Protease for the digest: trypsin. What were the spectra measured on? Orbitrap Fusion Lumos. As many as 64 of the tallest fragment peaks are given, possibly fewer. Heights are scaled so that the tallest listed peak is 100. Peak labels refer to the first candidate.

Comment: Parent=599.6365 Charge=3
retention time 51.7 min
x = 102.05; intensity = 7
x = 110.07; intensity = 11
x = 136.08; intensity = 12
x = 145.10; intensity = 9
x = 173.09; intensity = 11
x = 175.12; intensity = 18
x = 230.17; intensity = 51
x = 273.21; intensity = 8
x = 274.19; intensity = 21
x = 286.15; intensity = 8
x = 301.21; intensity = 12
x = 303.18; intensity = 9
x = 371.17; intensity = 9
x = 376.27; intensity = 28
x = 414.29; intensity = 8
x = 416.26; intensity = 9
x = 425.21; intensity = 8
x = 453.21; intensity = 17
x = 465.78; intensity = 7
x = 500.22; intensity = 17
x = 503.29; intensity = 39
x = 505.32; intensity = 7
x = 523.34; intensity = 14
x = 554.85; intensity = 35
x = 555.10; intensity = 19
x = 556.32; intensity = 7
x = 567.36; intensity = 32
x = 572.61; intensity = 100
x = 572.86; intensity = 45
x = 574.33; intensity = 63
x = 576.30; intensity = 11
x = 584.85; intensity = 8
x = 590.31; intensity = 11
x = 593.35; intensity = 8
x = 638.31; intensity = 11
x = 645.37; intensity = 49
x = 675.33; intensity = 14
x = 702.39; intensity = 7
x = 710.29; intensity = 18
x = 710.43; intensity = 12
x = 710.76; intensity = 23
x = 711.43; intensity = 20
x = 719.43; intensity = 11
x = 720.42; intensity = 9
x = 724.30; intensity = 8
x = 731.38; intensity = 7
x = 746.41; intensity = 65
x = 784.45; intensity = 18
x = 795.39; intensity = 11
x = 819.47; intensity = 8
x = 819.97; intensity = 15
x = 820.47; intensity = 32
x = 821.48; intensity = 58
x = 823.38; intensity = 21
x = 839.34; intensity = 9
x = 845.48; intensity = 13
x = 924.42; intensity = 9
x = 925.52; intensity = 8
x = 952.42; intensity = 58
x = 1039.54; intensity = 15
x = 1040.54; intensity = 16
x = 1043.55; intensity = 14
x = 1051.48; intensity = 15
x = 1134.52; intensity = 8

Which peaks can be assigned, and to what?
746.41 y_7, 574.33 y_5, 952.42 b_8, 645.37 y_6, 503.29 y_4, 823.38 b_7, 175.12 y_1, 710.29 b_6, 453.21 b_4, 500.22 int(PC[Carbamidomethyl]LE), 1051.48 b_9, 845.48 y_8, 110.07 H immonium, 795.39 a_7, 924.42 a_8, 371.17 int(PC[Carbamidomethyl]L), 416.26 y_3, 303.18 y_2, 286.15 y_2-NH3, 425.21 a_4, 1134.52 b_10-H2O, 102.05 E immonium, 556.32 y_5-H2O

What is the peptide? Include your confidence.
LDSHPC[Carbamidomethyl]LEVTAASLQR (near certain)

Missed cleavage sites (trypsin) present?
No, none.

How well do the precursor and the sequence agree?
Calculated m/z 599.6368 implies an error of -0.6 ppm.

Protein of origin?
Peptidase M1 leukotriene A4 hydrolase/aminopeptidase C-terminal domain-containing protein (RNPEP, A0ABI7YND1), residues 80 to 95.